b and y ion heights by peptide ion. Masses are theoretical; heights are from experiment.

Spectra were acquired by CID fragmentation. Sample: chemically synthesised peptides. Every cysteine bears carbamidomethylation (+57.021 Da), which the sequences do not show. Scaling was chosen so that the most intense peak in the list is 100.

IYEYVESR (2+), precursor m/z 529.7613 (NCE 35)
262.151	6	y2+
277.155	31	b2+
391.194	16	y3+
406.197	16	b3+
473.219	5	y7++
490.262	18	y4+
569.261	7	b4+
653.325	38	y5+
668.329	8	b5+
782.368	100	y6+
797.372	5	b6+
945.431	10	y7+

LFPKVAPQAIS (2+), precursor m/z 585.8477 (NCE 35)
219.134	1	y2+
261.160	10	b2+
441.266	3	b8++
455.771	48	y9++
476.784	64	b9++
515.282	18	y5+
533.326	100	b10++
656.413	18	b6+
881.524	1	b8+
910.536	24	y9+
952.561	19	b9+

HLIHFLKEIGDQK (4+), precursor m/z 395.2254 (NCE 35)
251.150	12	b2+
275.171	11	y2+
324.684	4	b5++
340.199	2	b8+++
359.869	3	y9+++
364.234	3	b3+
377.894	7	b9+++
381.227	3	b6++
409.224	2	y7++
435.243	100	b11+++
443.250	2	y11+++
445.274	2	b7++
447.220	10	y4+
465.766	3	y8++
477.930	4	b12+++
480.945	3	y12+++
501.293	8	b4+
509.795	3	b8++
539.301	12	y9++
560.304	2	y5+
594.848	1	b10++
652.362	2	b11++
689.346	1	y6+
761.446	1	b6+

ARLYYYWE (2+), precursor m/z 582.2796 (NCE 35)
228.146	3	b2+
334.140	58	y2+
341.230	2	b3+
415.713	1	b6++
497.203	32	y3+
504.293	24	b4+
508.753	94	b7++
546.761	2	y7++
660.266	16	y4+
667.356	43	b5+
823.330	2	y5+
830.420	100	b6+
936.414	6	y6+
1016.499	87	b7+

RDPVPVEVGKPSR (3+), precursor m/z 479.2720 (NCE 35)
175.119	6	y1+
185.098	5	b3++
234.632	1	b4++
244.153	4	y4++
262.151	2	y2+
272.135	24	b2+
283.158	21	b5++
322.198	36	y6++
332.692	5	b6++
359.204	63	y3+
369.188	5	b3+
386.719	22	y7++
397.214	14	b7++
436.253	5	y8++
446.748	7	b8++
468.257	100	b4+
484.780	13	y9++
487.299	12	y4+
534.314	3	y10++
544.320	91	y5+
565.309	2	b5+
582.840	22	y11++
587.833	4	b11++
631.349	7	b12++
640.354	4	y12++
643.389	37	y6+
664.378	28	b6+
772.431	28	y7+
793.420	54	b7+
871.500	4	y8+
892.489	12	b8+
949.510	7	b9+
968.552	6	y9+

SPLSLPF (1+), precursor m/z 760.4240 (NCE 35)
263.139	11	y2+
298.176	8	b3+
376.223	4	y3+
385.208	11	b4+
463.255	5	y4+
498.292	100	b5+
576.339	3	y5+
595.345	3	b6+

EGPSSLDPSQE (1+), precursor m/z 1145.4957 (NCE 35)
363.151	3	y3+
458.188	2	b5+
460.204	100	y4+
571.272	5	b6+
575.231	43	y5+
686.299	74	b7+
688.315	3	y6+
775.347	35	y7+
783.352	2	b8+
862.379	2	y8+
870.384	14	b9+
959.432	51	y9+
998.443	49	b10+
1016.453	2	y10+

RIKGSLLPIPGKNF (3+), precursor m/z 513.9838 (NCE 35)
270.192	2	b2+
280.129	2	y2+
281.653	9	y5++
328.216	2	b6++
384.758	24	b7++
386.721	19	y7++
398.287	4	b3+
433.285	19	b8++
443.263	6	y8++
455.309	3	b4+
465.246	3	y4+
489.827	56	b9++
538.353	1	b10++
562.298	100	y5+
566.864	2	b11++
630.911	10	b12++
655.425	5	b6+
675.382	4	y6+
687.933	3	b13++
768.509	44	b7+
772.435	45	y7+
865.562	1	b8+
978.646	5	b9+

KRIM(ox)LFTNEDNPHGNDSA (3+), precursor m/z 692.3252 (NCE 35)
285.203	10	b2+
292.114	7	y3+
329.707	5	b5++
349.149	2	y7++
398.287	5	b3+
403.241	24	b6++
406.157	10	y4+
453.765	15	b7++
463.178	12	y5+
510.787	34	b8++
528.205	10	y10++
545.323	27	b4+
575.308	73	b9++
585.226	27	y11++
600.237	32	y6+
632.821	83	b10++
635.750	78	y12++
658.407	17	b5+
697.290	15	y7+
709.284	7	y13++
738.369	10	b12++
805.475	41	b6+
806.899	100	b13++
811.333	44	y8+
835.409	12	b14++
839.344	2	y15++
892.431	32	b15++
895.886	7	y16++
906.523	20	b7+
926.360	85	y9+
949.944	73	b16++
973.937	27	y17++
993.460	37	b17++
1020.566	12	b8+
1055.402	37	y10+
1149.609	5	b9+
1169.445	39	y11+
1264.635	5	b10+
1270.493	17	y12+

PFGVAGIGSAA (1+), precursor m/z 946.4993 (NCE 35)
302.150	7	b3+
401.218	14	b4+
418.230	2	y5+
472.255	25	b5+
475.251	9	y6+
529.277	38	b6+
546.288	28	y7+
642.361	100	b7+
645.357	4	y8+
699.382	21	b8+
702.378	12	y9+
786.414	29	b9+
849.446	6	y10+
857.452	85	b10+

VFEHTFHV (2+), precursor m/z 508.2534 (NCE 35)
247.144	18	b2+
255.145	10	y2+
320.664	5	y5++
376.187	24	b3+
385.185	21	y6++
402.214	7	y3+
449.714	100	b7++
458.719	98	y7++
503.261	1	y4+
513.246	1	b4+
614.293	4	b5+
640.320	26	y5+
761.362	7	b6+
769.363	46	y6+
898.421	5	b7+
916.431	5	y7+

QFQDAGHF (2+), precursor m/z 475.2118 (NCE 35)
166.086	20	y1+
216.106	2	y4++
276.134	30	b2+
303.145	8	y2+
337.648	34	y6++
360.167	100	y3+
392.672	77	b7++
404.193	5	b3+
411.182	5	y7++
431.204	56	y4+
519.220	3	b4+
546.231	78	y5+
590.257	1	b5+
674.289	18	y6+
784.337	26	b7+
821.358	2	y7+

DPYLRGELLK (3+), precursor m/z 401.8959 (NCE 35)
147.113	1	y1+
213.087	6	b2+
323.171	2	b5++
358.227	6	y6++
373.281	4	y3+
376.150	57	b3+
414.769	28	y7++
416.203	2	b7++
472.745	1	b8++
489.234	4	b4+
496.300	100	y8++
529.287	3	b9++
544.827	11	y9++
559.345	3	y5+